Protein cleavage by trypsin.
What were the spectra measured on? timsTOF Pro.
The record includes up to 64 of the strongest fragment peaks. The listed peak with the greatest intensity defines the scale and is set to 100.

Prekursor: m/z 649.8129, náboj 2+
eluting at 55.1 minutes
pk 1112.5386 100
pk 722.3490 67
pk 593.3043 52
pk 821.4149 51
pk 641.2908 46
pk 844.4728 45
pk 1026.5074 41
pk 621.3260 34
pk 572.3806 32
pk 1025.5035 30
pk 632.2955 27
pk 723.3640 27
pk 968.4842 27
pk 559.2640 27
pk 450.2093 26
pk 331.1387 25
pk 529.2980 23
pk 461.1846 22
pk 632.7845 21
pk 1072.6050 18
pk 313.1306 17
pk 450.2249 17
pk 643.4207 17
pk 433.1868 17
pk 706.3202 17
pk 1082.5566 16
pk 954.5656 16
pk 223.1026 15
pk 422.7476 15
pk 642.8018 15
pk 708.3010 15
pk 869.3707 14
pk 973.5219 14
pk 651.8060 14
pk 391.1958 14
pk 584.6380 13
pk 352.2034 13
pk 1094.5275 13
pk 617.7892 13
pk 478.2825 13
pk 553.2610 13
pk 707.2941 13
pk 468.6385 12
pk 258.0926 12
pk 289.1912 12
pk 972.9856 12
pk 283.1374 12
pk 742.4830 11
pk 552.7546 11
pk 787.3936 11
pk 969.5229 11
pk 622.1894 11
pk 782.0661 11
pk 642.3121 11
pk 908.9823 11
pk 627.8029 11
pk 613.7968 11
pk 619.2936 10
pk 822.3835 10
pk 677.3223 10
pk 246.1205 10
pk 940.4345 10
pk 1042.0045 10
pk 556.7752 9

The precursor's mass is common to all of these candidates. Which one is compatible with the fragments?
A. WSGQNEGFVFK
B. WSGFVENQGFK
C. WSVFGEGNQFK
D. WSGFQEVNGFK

B
Series b and y, matched ions: 5 for A, 9 for B, 6 for C and 6 for D.

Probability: 99%
Matched peaks: 1112.5386 -> y10 | 722.3490 -> y6 | 593.3043 -> y5 | 821.4149 -> y7 | 1025.5035 -> y9 | 968.4842 -> y8 | 559.2640 -> b5-H2O | 331.1387 -> b3 | 313.1306 -> b3-H2O | 706.3202 -> b6 | 391.1958 -> internal SGFV | 1094.5275 -> y10-H2O | 246.1205 -> a2 | 556.7752 -> y10++